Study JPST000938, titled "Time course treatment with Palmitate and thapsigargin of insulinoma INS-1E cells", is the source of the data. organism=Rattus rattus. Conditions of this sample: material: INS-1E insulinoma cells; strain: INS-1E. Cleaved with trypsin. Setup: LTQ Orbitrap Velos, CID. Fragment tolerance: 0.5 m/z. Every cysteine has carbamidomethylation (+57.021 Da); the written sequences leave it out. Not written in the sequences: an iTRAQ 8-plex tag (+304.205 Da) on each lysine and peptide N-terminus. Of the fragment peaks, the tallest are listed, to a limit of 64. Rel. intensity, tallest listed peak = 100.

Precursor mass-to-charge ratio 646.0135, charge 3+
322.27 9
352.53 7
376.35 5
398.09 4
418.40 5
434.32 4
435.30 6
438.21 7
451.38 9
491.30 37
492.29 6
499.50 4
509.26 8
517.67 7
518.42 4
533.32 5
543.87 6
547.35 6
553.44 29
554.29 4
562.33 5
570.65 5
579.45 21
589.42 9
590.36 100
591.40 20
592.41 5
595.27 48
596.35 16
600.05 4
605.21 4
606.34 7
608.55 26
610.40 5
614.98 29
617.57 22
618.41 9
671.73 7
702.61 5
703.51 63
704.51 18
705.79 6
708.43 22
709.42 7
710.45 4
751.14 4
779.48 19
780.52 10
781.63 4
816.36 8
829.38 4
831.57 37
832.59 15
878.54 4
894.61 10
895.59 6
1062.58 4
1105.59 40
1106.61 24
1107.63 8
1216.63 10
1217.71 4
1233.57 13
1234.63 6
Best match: ADVIQAT[-18.0106]GDAICIFR (0.70); else ADVIQATGD[-18.0106]AICIFR (0.20)
The doubt is over which residue is modified.
Peak assignments for the first candidate:
m/z 322.27: y2
m/z 376.35: b1
m/z 435.30: y3
m/z 491.30: b2
m/z 492.29: b2 13C
m/z 553.44: y10++
m/z 562.33: a3
m/z 579.45: b9++
m/z 590.36: b3
m/z 591.40: b3 13C
m/z 595.27: y4
m/z 596.35: y4 13C
m/z 608.55: y11-H2O++
m/z 614.98: b10++
m/z 617.57: y11++
m/z 703.51: b4
m/z 704.51: b4 13C
m/z 708.43: y5
m/z 709.42: y5 13C
m/z 779.48: y6
m/z 780.52: y6 13C
m/z 831.57: b5
m/z 832.59: b5 13C
m/z 894.61: y7
m/z 895.59: y7 13C
m/z 1105.59: y10
m/z 1106.61: y10 13C
m/z 1216.63: y11-NH3
m/z 1217.71: y11-NH3 13C
m/z 1233.57: y11
m/z 1234.63: y11 13C